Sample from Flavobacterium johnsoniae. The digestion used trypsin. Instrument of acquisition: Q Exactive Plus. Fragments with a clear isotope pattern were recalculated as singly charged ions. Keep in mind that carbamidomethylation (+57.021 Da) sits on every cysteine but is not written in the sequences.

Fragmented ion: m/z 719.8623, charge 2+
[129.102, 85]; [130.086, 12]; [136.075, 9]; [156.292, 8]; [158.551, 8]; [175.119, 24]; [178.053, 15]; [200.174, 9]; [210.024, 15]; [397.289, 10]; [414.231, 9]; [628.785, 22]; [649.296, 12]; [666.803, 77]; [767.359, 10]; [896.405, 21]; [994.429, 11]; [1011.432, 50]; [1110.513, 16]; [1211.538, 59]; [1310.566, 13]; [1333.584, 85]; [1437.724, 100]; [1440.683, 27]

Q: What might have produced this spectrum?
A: KVTVN(deam)EVNYTDR
How sure: high, 99%

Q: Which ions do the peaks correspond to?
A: 136.08 imm(Y), 175.12 y1+, 200.17 a2+, 767.36 y6+, 896.41 y7+, 994.43 y8-NH3+, 1011.43 y8+, 1110.51 y9+, 1211.54 y10+

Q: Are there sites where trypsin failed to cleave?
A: 1, after K1.

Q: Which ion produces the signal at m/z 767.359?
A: That peak, m/z 767.359, is y6+: the last 6 residues (VNYTDR), charge 1+.